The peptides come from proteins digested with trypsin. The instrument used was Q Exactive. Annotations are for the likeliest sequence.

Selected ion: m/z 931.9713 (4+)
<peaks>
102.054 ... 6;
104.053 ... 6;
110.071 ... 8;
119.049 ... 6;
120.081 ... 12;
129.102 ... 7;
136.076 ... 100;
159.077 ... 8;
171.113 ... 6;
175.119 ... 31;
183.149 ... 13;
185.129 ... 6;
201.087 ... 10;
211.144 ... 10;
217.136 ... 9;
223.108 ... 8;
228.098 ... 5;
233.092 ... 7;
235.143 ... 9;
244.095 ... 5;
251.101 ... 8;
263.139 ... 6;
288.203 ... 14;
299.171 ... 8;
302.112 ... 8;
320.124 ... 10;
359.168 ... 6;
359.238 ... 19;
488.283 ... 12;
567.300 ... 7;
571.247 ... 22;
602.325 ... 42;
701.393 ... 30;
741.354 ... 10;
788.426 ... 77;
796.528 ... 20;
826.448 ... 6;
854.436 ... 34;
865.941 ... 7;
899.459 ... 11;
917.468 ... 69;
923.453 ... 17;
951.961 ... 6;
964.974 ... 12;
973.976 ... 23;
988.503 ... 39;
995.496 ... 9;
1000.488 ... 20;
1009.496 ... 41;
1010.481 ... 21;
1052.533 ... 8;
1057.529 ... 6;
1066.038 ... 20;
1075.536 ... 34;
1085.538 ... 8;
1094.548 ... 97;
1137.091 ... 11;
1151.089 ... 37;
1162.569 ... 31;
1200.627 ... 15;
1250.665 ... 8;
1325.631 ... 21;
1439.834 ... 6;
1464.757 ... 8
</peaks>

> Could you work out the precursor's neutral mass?
It is 3723.856 Da, since (m/z − 1.00728) × 4 gives that value.

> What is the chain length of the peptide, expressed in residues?
Peptide length = 35 residues.

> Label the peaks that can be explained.
immonium Y 136.076
b21++ 1094.548
y7 788.426
y8 917.468
y5 602.325
b19++ 1009.496
y9 988.503
b22++ 1151.089
b8 854.436
y10 1075.536
y11 1162.569
y1 175.119
y6 701.393
b18++ 973.976
b5 571.247
y12 1325.631
b19-H2O++ 1000.488
b20++ 1066.038
y3 359.238
b17++ 923.453
b23++ 1200.627
y2 288.203
int LP-CO 183.149
y4 488.283
b18-H2O++ 964.974
y8-H2O 899.459
b7 741.354
int LP 211.144
int AE 201.087
int VY-CO 235.143
immonium H 110.071
int YS 251.101
int SA 159.077
b10 1052.533
b21-H2O++ 1085.538
b14 1464.757
b12 1250.665
int YS-CO 223.108
b11-H2O++ 567.300
b16++ 865.941
int YS-H2O 233.092
b3 359.168
int VY 263.139
immonium E 102.054
y10-H2O 1057.529
int GL 171.113
int AL 185.129
int NE 244.095

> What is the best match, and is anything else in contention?
SDRPDGLLPTVVVDEHDTALGLVYSSAESVNEALR
Estimated confidence: 0.99

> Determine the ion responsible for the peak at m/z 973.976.
m/z 973.976 corresponds to b18++, i.e. the first 18 residues (SDRPDGLLPTVVVDEHDT), charge 2+.

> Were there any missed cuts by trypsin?
None present.

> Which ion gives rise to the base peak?
It is immonium Y at m/z 136.076: the immonium ion of tyrosine.